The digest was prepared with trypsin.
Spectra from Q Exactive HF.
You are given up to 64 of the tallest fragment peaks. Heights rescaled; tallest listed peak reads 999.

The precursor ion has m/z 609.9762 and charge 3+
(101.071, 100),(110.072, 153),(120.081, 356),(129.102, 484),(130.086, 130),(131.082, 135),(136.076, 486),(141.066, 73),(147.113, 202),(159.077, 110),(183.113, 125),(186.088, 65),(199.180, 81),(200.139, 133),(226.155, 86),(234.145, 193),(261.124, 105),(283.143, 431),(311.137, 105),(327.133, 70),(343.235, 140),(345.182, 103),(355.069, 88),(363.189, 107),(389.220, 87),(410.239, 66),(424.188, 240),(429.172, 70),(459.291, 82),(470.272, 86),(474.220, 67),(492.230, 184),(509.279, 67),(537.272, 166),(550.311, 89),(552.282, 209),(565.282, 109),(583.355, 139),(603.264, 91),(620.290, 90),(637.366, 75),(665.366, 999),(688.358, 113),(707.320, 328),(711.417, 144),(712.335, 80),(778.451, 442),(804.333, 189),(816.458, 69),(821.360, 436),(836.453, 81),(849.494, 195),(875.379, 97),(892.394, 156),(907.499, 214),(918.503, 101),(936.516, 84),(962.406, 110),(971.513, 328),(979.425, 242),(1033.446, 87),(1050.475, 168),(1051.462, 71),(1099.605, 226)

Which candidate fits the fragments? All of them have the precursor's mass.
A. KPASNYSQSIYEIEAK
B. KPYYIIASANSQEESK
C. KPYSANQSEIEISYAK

B, that is, KPYYIIASANSQEESK. Matched b and y ions: 2 for A, 17 for B and 3 for C.

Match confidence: 0.99
Fragment annotation:
imm Q: 101.07
y1-H2O: 129.10
y1-NH3: 130.09
int(AS-CO): 131.08
imm Y: 136.08
int(AS-H2O): 141.07
y1: 147.11
int(AS): 159.08
int(AN): 186.09
b2: 226.16
y2: 234.15
int(PY): 261.12
int(YY): 327.13
y3-H2O: 345.18
y3: 363.19
b3: 389.22
int(PYY): 424.19
y4-H2O: 474.22
y4: 492.23
int(PYYI): 537.27
b4: 552.28
y5-NH3: 603.26
y5: 620.29
b5: 665.37
y6: 707.32
b6: 778.45
y7-NH3: 804.33
y7: 821.36
b7: 849.49
y8-NH3: 875.38
y8: 892.39
b8-H2O: 918.50
b8: 936.52
y9-NH3: 962.41
y9: 979.43
y10-NH3: 1033.45
y10: 1050.48
Apparently also in the isolation window: KQVGGIQM[Oxidation]PSVNDAQIK, charge 3, m/z 610.32; its peaks: y4 459.29, b5 470.27, b6 583.36, y6 688.36, b7 711.42, y9 971.51